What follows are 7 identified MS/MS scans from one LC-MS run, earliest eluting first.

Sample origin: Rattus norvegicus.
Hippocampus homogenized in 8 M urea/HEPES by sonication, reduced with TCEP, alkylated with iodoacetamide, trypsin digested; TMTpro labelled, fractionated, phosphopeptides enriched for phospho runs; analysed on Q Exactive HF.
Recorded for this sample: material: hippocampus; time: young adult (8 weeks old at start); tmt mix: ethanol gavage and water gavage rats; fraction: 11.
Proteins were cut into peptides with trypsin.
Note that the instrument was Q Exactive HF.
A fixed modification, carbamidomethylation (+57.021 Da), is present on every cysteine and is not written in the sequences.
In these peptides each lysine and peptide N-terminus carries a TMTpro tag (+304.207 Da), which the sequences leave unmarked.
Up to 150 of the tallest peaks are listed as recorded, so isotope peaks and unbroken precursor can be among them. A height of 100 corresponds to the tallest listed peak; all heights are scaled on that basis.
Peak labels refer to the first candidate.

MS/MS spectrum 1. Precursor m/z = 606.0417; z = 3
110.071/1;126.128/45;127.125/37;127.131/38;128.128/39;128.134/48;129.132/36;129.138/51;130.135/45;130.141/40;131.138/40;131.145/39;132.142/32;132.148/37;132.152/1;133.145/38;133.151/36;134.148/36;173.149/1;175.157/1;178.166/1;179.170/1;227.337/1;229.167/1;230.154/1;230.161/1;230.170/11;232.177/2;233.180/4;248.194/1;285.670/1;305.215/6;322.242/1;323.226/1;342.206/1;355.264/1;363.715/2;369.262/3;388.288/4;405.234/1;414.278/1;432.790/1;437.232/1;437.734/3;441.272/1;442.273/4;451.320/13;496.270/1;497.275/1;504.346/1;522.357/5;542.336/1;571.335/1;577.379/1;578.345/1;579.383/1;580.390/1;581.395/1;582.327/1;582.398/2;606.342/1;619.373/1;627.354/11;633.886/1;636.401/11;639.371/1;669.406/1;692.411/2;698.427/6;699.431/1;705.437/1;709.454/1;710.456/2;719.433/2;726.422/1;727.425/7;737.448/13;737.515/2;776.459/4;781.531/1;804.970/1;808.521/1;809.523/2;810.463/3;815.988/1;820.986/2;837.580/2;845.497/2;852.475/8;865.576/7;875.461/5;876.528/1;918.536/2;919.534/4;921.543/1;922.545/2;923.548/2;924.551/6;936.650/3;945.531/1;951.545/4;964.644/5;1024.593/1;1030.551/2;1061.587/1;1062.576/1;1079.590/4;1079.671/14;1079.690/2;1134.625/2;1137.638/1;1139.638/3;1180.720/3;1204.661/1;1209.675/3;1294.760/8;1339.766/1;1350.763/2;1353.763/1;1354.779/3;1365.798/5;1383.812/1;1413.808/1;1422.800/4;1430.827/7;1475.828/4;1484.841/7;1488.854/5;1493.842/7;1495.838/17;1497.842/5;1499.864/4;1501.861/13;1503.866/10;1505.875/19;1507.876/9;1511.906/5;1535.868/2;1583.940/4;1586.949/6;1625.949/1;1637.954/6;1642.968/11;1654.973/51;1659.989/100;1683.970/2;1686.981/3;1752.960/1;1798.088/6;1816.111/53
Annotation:
tag reporter	126.128
tag reporter	127.125
tag reporter	127.131
tag reporter	128.128
tag reporter	128.134
tag reporter	129.132
tag reporter	129.138
tag reporter	130.135
tag reporter	130.141
tag reporter	131.138
tag reporter	131.145
tag reporter	132.142
tag reporter	132.148
tag reporter	132.152
tag reporter	133.145
tag reporter	133.151
tag reporter	134.148
cleaved tag	305.215
b1 2+	369.262
y1	451.320
y2-H2O	504.346
y2	522.357
y3-NH3	619.373
y3	636.401
b6-NH3 2+	639.371
y4-H2O	719.433
y4	737.448
b1	737.515
a2	837.580
y5	852.475
b2	865.576
a3	936.650
y6	951.545
b3	964.644
y7-H2O	1061.587
y7-NH3	1062.576
b4	1079.671
b5	1180.720
b6	1294.760
b7	1365.798
precursor	1816.111
Match: KQVDTNAK
Confidence: secure, 99%

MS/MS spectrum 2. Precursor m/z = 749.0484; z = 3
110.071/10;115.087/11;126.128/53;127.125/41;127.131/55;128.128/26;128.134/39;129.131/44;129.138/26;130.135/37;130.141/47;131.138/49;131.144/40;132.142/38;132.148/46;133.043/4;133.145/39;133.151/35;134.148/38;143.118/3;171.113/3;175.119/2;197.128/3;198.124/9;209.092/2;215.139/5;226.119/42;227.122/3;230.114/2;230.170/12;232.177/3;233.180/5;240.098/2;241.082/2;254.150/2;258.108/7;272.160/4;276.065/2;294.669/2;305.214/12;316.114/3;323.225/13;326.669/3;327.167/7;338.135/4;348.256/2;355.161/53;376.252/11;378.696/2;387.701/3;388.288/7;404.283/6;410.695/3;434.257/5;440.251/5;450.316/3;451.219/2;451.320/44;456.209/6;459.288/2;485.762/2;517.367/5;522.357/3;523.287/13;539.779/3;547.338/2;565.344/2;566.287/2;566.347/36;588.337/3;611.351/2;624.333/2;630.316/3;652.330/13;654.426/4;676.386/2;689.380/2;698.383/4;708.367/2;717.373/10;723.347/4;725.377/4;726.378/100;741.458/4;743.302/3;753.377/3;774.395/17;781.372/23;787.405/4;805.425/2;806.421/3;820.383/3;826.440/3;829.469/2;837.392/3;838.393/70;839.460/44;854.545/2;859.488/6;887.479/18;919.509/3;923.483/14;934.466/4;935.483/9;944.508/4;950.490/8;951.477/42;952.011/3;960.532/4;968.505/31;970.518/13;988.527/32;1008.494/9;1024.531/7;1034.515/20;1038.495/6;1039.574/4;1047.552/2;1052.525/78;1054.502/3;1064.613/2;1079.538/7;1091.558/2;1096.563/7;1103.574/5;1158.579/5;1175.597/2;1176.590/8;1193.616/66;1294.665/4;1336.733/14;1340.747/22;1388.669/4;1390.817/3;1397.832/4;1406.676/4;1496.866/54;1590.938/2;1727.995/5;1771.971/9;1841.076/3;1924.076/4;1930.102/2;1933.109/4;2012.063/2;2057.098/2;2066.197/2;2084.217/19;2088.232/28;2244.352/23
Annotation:
tag reporter	126.128
tag reporter	127.125
tag reporter	127.131
tag reporter	128.128
tag reporter	128.134
tag reporter	129.131
tag reporter	129.138
tag reporter	130.135
tag reporter	130.141
tag reporter	131.138
tag reporter	131.144
tag reporter	132.142
tag reporter	132.148
imm C(cam)	133.043
tag reporter	133.145
tag reporter	133.151
tag reporter	134.148
int. GL-CO	143.118
int. GL	171.113
int. LT-H2O	197.128
int. PQ-CO	198.124
int. LT	215.139
int. PQ	226.119
int. PQ isotope	227.122
int. QE-CO	230.114
int. QE-H2O	240.098
int. GLT-H2O	254.150
int. QE	258.108
int. GLT	272.160
int. CD	276.065
cleaved tag	305.214
int. EEG	316.114
int. TPQ	327.167
a1	348.256
int. PQE	355.161
b1	376.252
int. LTPQ	440.251
y1	451.320
int. TPQE	456.209
b2-CH4SO	459.288
b2	523.287
y6-H2O 2+	539.779
y2	566.347
a3	624.333
b3	652.330
y3-H2O	708.367
b4-CH4SO	717.373
y3	726.378
int. PQEICD	743.302
a4	753.377
b5-CH4SO	774.395
b4	781.372
b5-H2O	820.383
b5	838.393
y4	839.460
b6-CH4SO	887.479
a6	923.483
y5-H2O	950.490
b6	951.477
y5	968.505
b7-CH4SO	988.527
a7	1024.531
b7-H2O	1034.515
b7	1052.525
y6-NH3	1079.538
y6	1096.563
y7-H2O	1175.597
y7-NH3	1176.590
y7	1193.616
y8	1294.665
b10-H2O	1388.669
b10	1406.676
Match: AM(ox)EEGLTPQEICDK
Confidence: secure, 99%

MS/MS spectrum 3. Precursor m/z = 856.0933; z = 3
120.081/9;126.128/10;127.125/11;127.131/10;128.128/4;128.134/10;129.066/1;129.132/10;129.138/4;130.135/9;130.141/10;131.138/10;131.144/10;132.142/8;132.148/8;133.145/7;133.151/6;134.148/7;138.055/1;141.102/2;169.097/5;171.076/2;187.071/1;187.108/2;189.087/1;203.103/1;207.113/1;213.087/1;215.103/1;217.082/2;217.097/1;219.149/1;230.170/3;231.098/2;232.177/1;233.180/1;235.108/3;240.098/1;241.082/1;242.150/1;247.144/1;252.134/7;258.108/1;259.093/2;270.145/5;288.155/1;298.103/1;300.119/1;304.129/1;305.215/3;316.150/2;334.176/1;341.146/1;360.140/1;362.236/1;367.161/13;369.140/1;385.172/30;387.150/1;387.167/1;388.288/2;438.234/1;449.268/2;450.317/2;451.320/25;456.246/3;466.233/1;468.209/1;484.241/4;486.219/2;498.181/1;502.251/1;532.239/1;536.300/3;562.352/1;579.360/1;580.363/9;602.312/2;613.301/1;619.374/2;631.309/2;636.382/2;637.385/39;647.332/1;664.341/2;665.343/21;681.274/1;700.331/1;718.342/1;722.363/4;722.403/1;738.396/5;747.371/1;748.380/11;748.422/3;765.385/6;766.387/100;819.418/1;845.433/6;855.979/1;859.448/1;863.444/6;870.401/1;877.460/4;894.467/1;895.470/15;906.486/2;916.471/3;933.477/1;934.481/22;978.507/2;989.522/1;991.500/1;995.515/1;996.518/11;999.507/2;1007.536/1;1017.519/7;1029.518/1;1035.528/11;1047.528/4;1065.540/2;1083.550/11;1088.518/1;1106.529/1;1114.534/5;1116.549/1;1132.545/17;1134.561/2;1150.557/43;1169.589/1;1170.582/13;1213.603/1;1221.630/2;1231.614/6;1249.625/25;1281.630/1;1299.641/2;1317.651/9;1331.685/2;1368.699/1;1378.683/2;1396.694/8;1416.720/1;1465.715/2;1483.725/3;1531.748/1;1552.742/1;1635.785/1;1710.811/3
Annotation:
imm F	120.081
tag reporter	126.128
tag reporter	127.125
tag reporter	127.131
tag reporter	128.128
tag reporter	128.134
tag reporter	129.132
tag reporter	129.138
tag reporter	130.135
tag reporter	130.141
tag reporter	131.138
tag reporter	131.144
tag reporter	132.142
tag reporter	132.148
tag reporter	133.145
tag reporter	133.151
tag reporter	134.148
int. PA-CO	141.102
int. PA	169.097
int. ST-H2O	171.076
int. EG	187.071
int. DV-CO	187.108
int. ST	189.087
int. ET-CO	203.103
int. FS-CO	207.113
int. ET-H2O	213.087
int. DV	215.103
int. SE	217.082
int. FS-H2O	217.097
int. VF-CO	219.149
int. ET	231.098
int. FS	235.108
int. EE-H2O	241.082
int. VF	247.144
int. TPA-H2O	252.134
int. EE	259.093
int. TPA	270.145
cleaved tag	305.215
int. TDV	316.150
int. VFS	334.176
int. TEE	360.140
b1	362.236
int. PATD	385.172
b2	449.268
y1	451.320
int. PATDV	484.241
b3	536.300
y2-H2O	562.352
y2	580.363
y3-H2O	619.374
int. PATDVF	631.309
y3	637.385
b4-H2O	647.332
b4	665.343
a5	738.396
b5-H2O	748.380
y4-H2O	748.422
b5	766.387
b6-H2O	845.433
b6	863.444
y5-H2O	877.460
y5	895.470
a7	906.486
b7-H2O	916.471
b7	934.481
y6-H2O	978.507
y6	996.518
a8	1007.536
b8-H2O	1017.519
b8	1035.528
y7-H2O	1065.540
y7	1083.550
b9-H2O	1132.545
b9	1150.557
y8	1170.582
a10	1221.630
b10-H2O	1231.614
b10	1249.625
y9-H2O	1299.641
y9	1317.651
a11	1368.699
b11-H2O	1378.683
b11	1396.694
y10	1416.720
b12-H2O	1465.715
b12	1483.725
y11	1531.748
b13-H2O	1552.742
Match: GSSETPATDVFSSTEEGEK
Confidence: secure, 99%

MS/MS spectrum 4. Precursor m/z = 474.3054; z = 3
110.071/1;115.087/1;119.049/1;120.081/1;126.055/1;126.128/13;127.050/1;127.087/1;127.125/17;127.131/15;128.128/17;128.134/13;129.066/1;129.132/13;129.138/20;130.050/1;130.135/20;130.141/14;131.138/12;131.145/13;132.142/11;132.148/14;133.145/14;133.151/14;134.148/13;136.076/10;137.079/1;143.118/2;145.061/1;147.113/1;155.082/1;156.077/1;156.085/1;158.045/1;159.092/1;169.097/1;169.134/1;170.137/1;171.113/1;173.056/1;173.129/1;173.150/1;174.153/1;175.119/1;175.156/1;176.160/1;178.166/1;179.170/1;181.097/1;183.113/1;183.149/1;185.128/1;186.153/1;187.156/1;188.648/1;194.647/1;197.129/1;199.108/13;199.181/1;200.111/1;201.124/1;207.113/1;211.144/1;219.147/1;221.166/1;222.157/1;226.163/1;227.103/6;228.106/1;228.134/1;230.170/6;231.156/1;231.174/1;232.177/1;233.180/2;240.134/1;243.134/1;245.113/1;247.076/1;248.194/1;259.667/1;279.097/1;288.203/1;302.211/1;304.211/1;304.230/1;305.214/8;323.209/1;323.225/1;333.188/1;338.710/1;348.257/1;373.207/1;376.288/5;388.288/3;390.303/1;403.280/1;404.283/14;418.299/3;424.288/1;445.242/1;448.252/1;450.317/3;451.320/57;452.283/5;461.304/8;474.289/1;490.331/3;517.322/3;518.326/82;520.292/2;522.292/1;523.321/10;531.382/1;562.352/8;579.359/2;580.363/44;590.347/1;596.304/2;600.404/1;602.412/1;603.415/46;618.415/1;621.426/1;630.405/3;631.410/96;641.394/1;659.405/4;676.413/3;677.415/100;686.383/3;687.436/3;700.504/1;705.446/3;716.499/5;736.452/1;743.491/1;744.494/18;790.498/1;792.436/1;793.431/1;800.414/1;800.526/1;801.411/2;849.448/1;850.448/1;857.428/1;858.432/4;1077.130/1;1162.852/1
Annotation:
tag reporter	126.128
tag reporter	127.125
tag reporter	127.131
tag reporter	128.128
tag reporter	128.134
tag reporter	129.132
tag reporter	129.138
tag reporter	130.135
tag reporter	130.141
tag reporter	131.138
tag reporter	131.145
tag reporter	132.142
tag reporter	132.148
tag reporter	133.145
tag reporter	133.151
tag reporter	134.148
int. GI-CO	143.118
int. GI	171.113
int. LP-CO	183.149
int. PE-CO	199.108
int. PE-CO isotope	200.111
int. LP	211.144
y1 2+	226.163
int. PE	227.103
int. PE isotope	228.106
int. GGI	228.134
cleaved tag	305.214
a1	376.288
b1	404.283
y1	451.320
b2	461.304
a3	490.331
b3	518.326
y2-H2O	562.352
y2	580.363
a4	603.415
b4	631.410
y3-H2O	659.405
y3	677.415
a5	716.499
b5	744.494
y4	790.498
Match: VGGILPEK
Confidence: secure, 99%
Probable second peptide in the scan: FAYDGLK (3+, m/z 474.61): b2 523.321, y3 621.426, b3 686.383, y4 736.452, b4 801.411, b5 858.432

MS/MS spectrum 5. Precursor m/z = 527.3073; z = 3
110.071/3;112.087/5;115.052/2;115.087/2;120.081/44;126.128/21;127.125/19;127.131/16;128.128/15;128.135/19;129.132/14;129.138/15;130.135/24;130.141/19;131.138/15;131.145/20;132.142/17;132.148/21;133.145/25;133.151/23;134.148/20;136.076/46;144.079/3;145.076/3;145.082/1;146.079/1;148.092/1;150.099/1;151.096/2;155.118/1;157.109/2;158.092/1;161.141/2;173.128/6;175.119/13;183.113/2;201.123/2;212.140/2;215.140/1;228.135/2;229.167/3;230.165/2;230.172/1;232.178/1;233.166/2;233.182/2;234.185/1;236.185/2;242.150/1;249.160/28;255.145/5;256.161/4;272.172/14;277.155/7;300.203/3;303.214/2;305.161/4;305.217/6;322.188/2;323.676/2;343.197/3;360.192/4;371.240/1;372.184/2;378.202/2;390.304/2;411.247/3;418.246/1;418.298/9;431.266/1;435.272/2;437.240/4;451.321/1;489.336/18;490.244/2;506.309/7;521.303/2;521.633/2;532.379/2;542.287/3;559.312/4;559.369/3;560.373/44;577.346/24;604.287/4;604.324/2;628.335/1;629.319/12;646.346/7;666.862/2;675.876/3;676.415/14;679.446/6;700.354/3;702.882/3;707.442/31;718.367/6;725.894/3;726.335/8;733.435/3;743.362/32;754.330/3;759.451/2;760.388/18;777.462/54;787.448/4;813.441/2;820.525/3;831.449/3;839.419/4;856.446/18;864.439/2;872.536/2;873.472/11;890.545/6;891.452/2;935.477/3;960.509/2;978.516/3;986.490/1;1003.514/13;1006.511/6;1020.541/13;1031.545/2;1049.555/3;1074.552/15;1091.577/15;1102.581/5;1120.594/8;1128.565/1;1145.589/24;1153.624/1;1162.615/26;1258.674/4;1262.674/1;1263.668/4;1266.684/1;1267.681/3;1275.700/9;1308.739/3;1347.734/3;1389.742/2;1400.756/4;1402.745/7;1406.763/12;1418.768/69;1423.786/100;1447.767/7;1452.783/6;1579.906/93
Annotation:
imm R-NH3	112.087
imm F	120.081
tag reporter	126.128
tag reporter	127.125
tag reporter	127.131
tag reporter	128.128
tag reporter	128.135
tag reporter	129.132
tag reporter	129.138
tag reporter	130.135
tag reporter	130.141
tag reporter	131.138
tag reporter	131.145
tag reporter	132.142
tag reporter	132.148
tag reporter	133.145
tag reporter	133.151
tag reporter	134.148
y1-H2O	157.109
y1-NH3	158.092
y1	175.119
y2-NH3	255.145
y2	272.172
cleaved tag	305.217
y5 2+	323.676
y6-NH3 2+	372.184
a1	390.304
y3-NH3	411.247
b1	418.298
y7 2+	437.240
b2	489.336
precursor-H2O 3+	521.303
precursor-NH3 3+	521.633
a3	532.379
y4-NH3	542.287
y4	559.312
b3	560.373
y5-H2O	628.335
y5-NH3	629.319
y5	646.346
a4	679.446
b4	707.442
y6-NH3	743.362
y6	760.388
b5	820.525
y7-NH3	856.446
y7	873.472
y8-NH3	1003.514
y8	1020.541
y9-NH3	1074.552
y9	1091.577
y10-NH3	1145.589
y10	1162.615
b9	1308.739
precursor	1579.906
Match: LAAFLNSMRPR
Confidence: secure, 99%

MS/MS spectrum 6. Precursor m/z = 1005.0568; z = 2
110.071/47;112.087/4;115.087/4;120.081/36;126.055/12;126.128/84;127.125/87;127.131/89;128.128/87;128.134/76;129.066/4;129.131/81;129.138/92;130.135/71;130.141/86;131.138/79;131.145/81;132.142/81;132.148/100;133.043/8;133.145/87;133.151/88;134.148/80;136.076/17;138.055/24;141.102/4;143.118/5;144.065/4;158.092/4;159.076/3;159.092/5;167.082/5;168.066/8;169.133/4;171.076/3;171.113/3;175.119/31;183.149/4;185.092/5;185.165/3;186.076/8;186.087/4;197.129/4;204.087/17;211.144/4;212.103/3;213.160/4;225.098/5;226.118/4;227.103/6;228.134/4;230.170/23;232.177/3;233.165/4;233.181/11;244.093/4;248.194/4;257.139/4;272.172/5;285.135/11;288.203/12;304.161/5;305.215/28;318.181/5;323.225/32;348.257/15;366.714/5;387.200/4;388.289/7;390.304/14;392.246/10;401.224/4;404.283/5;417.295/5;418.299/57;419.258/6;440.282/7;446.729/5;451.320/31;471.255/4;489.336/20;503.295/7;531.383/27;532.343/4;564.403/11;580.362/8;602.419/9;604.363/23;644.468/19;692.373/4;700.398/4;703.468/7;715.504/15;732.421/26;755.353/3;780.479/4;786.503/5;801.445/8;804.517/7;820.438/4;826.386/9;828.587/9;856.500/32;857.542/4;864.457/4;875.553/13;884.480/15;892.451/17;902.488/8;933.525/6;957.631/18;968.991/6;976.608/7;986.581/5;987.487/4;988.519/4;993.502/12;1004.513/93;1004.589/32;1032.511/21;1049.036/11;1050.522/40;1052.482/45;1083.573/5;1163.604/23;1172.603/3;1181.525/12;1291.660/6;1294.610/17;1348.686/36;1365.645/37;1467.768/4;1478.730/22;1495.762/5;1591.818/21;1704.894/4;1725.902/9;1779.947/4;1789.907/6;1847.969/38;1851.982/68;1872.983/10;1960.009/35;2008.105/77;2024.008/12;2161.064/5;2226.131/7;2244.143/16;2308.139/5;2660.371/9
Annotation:
imm R-NH3	112.087
tag reporter	126.128
tag reporter	127.125
tag reporter	127.131
tag reporter	128.128
tag reporter	128.134
tag reporter	129.131
tag reporter	129.138
tag reporter	130.135
tag reporter	130.141
tag reporter	131.138
tag reporter	131.145
tag reporter	132.142
tag reporter	132.148
imm C(cam)	133.043
tag reporter	133.145
tag reporter	133.151
tag reporter	134.148
imm Y	136.076
y1-NH3	158.092
y1	175.119
cleaved tag	305.215
a1	390.304
b1	418.299
b2	531.383
b3	644.468
b4	715.504
y6	755.353
y7	826.386
b5	828.587
b6	957.631
y9	1052.482
y10	1181.525
y11	1294.610
y12	1365.645
y13	1478.730
y14	1591.818
Match: LLIALEPEAASVYCR
Confidence: secure, 99%

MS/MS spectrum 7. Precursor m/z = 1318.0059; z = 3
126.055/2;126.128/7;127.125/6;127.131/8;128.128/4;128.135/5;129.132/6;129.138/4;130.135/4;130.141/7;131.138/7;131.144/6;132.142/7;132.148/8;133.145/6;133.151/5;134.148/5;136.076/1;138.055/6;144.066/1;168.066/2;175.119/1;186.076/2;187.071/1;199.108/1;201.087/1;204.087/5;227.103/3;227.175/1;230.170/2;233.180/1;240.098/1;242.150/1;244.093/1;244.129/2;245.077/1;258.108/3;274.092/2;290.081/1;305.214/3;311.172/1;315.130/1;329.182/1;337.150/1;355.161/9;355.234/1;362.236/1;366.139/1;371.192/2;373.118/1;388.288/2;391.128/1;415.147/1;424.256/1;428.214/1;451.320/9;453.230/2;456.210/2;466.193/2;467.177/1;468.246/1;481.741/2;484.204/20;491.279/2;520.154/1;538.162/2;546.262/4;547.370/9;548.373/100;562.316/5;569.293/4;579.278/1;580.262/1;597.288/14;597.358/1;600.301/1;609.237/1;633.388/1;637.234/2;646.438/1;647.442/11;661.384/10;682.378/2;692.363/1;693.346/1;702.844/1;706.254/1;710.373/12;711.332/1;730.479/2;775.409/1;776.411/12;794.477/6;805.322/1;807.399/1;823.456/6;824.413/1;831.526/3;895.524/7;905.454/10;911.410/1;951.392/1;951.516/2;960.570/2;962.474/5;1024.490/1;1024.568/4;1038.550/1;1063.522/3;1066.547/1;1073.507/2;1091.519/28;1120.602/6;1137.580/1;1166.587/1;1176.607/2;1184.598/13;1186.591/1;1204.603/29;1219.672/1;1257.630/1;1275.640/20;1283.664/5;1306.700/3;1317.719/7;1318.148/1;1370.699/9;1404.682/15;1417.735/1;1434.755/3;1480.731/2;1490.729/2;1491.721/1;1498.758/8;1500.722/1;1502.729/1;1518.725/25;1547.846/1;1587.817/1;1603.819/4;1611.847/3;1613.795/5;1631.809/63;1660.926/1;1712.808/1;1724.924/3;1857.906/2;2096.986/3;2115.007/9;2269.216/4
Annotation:
tag reporter	126.128
tag reporter	127.125
tag reporter	127.131
tag reporter	128.128
tag reporter	128.135
tag reporter	129.132
tag reporter	129.138
tag reporter	130.135
tag reporter	130.141
tag reporter	131.138
tag reporter	131.144
tag reporter	132.142
tag reporter	132.148
tag reporter	133.145
tag reporter	133.151
tag reporter	134.148
int. EG	187.071
int. PE-CO	199.108
int. EA	201.087
int. PE	227.103
int. IL	227.175
int. EQ-H2O	240.098
int. IQ	242.150
int. EN	244.093
int. DE	245.077
int. EQ	258.108
int. CE	290.081
cleaved tag	305.214
int. IQS-H2O	311.172
int. AEN	315.130
int. IQS	329.182
int. PEQ-H2O	337.150
int. PEQ	355.161
int. LIQ	355.234
b1	362.236
int. QEI	371.192
int. CET-H2O	373.118
int. CET	391.128
int. IAEN	428.214
y1	451.320
int. LPEQ	468.246
int. PEQE	484.204
b2	491.279
int. CETM(ox)	538.162
y2	548.373
b3	562.316
int. PEQEI	597.288
a4	633.388
y3	647.442
b4	661.384
int. PEQEIL	710.373
y4-CH4SO	730.479
b5	776.411
y4	794.477
y5-CH4SO	831.526
y5	895.524
b6	905.454
y6-CH4SO	960.570
b7	962.474
y6	1024.568
a8	1063.522
b8-H2O	1073.507
b8	1091.519
y7-CH4SO	1120.602
y7-H2O	1166.587
a9	1176.607
y7	1184.598
b9-H2O	1186.591
b9	1204.603
y8-CH4SO	1219.672
b10-H2O	1257.630
b10	1275.640
y8	1283.664
y9-CH4SO	1306.700
y9	1370.699
b11	1404.682
y10-CH4SO	1434.755
a12	1490.729
a12 isotope	1491.721
y10	1498.758
b12-H2O	1500.722
b12	1518.725
y11-CH4SO	1547.846
a13	1603.819
y11	1611.847
b13-H2O	1613.795
b13	1631.809
y12-CH4SO	1660.926
y12	1724.924
b15	1857.906
b17-H2O	2096.986
b17	2115.007
Match: GEAVDEGEIAENLPEQEILIQSVCETM(ox)VPK
Confidence: secure, 99%